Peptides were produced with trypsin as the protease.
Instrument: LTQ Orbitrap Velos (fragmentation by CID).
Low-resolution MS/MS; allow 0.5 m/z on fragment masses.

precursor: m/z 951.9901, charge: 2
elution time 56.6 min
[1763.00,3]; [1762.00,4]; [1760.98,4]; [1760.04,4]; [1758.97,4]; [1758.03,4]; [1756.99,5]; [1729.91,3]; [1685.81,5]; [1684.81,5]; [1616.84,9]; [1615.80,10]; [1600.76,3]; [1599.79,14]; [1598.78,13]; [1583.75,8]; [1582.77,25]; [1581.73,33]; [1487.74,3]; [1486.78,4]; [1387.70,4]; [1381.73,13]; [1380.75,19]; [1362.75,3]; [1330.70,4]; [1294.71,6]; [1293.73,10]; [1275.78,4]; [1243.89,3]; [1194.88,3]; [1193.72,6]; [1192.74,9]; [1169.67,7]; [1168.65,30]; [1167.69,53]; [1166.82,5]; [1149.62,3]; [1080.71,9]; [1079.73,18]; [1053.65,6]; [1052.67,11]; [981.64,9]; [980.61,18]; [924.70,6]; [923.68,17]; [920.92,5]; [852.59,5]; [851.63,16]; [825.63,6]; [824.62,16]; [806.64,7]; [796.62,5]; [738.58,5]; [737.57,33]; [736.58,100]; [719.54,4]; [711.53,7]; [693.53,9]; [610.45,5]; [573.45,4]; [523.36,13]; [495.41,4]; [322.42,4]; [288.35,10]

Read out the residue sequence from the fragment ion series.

For precursor m/z 951.9901 and charge 2+: neutral mass 1901.966 Da.

y ladder, starting at 19.018 for water plus a proton, read from the C-terminus:
y2 288.35: +269.33 = a gap, perhaps L/I + R
y? 573.45: +285.10 = a gap, perhaps E + R, or V + W
y? 736.58: +163.13 = Y
y? 851.63: +115.05 = D
y? 980.61: +128.98 = E
y? 1079.73: +99.12 = V
y? 1192.74: +113.01 = L/I
y? 1293.73: +100.99 = T
y? 1380.75: +87.02 = S
Last y ion to whole peptide (MH+): 522.22 = a gap, perhaps A + F, or A + M(+15.99), or M + S, after taking off the terminal +304.21

In the b series, reading runs from the N-terminus and begins at a proton (1.007):
b? 523.36: +522.35 = a gap, perhaps A + F, or A + M(+15.99), or M + S, after taking off the terminal +304.21
b? 610.45: +87.09 = S
b? 711.53: +101.08 = T
b? 824.62: +113.09 = L/I
b? 923.68: +99.06 = V
b? 1052.67: +128.99 = E
b? 1167.69: +115.02 = D
b? 1330.70: +163.01 = Y
b? 1387.70: +57.00 = G
b? 1486.78: +99.08 = V
b? 1615.80: +129.02 = E
Step from the last b ion to MH+ less water: 269.16 = a gap, perhaps L/I + R

These singly charged ions give only part of the sequence: <522.35>STLVEDYGVE<269.33>. Any L could be I.

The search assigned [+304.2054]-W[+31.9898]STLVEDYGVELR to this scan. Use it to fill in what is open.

Gap 522.35 -> [+304.2054]-W[+31.9898] (522.275)
Gap 269.33 -> LR (269.185)
The peptide's calculated mass is 1901.968 Da.

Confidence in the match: 90%
Annotated peaks: 736.58 (y6) | 1167.69 (b7) | 737.57 (y6 M+1) | 1168.65 (b7 M+1) | 1380.75 (y12) | 980.61 (y8) | 1079.73 (y9) | 923.68 (b5) | 851.63 (y7) | 824.62 (b4) | 1381.73 (y12 M+1) | 523.36 (b1) | 1052.67 (b6) | 288.35 (y2) | 1293.73 (y11) | 1615.80 (b11) | 1616.84 (b11 M+1) | 1192.74 (y10) | 1080.71 (y9 M+1) | 981.64 (y8 M+1) | 693.53 (b3-H2O) | 711.53 (b3) | 806.64 (b4-H2O) | 1294.71 (y11 M+1) | 1193.72 (y10 M+1) | 924.70 (b5 M+1) | 825.63 (b4 M+1) | 1053.65 (b6 M+1) | 610.45 (b2) | 852.59 (y7 M+1) | 796.62 (a4) | 573.45 (y5) | 1486.78 (b10) | 1387.70 (b9) | 1330.70 (b8) | 495.41 (a1) | 719.54 (y6-NH3) | 1275.78 (y11-H2O) | 1149.62 (b7-H2O) | 1487.74 (b10 M+1) | 1362.75 (y12-H2O)